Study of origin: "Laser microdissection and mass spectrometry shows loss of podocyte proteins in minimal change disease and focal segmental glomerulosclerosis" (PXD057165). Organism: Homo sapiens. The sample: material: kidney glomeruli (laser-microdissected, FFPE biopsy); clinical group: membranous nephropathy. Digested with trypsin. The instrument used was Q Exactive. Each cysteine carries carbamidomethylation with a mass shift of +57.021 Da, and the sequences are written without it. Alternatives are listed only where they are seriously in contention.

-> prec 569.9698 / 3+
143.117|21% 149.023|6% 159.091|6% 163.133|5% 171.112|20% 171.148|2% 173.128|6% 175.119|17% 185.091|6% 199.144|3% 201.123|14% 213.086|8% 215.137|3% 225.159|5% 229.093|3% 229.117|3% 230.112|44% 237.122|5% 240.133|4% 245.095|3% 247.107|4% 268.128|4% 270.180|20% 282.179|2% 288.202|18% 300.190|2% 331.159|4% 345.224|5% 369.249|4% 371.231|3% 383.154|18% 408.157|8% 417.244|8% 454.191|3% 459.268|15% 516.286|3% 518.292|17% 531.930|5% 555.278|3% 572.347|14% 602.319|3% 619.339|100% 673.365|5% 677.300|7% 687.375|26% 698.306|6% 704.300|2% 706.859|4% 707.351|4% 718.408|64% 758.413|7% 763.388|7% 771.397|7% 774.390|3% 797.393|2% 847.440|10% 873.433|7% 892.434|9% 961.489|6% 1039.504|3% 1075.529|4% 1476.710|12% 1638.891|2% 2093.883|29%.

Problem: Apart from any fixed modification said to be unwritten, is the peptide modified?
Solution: No, none to report.

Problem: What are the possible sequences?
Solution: VAVVTYNNEVTTEIR
Confidence in the match: 0.99

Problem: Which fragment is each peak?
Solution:
m/z 143.12: a2
m/z 171.11: b2
m/z 171.15: internal VV-CO
m/z 173.13: internal VT-CO
m/z 175.12: y1
m/z 199.14: internal VV
m/z 201.12: internal VT
m/z 229.09: internal NN
m/z 229.12: internal EV
m/z 270.18: b3
m/z 282.18: internal VVT-H2O
m/z 288.20: y2
m/z 300.19: internal VVT
m/z 369.25: b4
m/z 417.24: y3
m/z 518.29: y4
m/z 602.32: y5-NH3
m/z 619.34: y5
m/z 718.41: y6
m/z 961.49: y8
m/z 1075.53: y9

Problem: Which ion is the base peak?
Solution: m/z 619.339 is y5: the last 5 residues (TTEIR), charge 1+.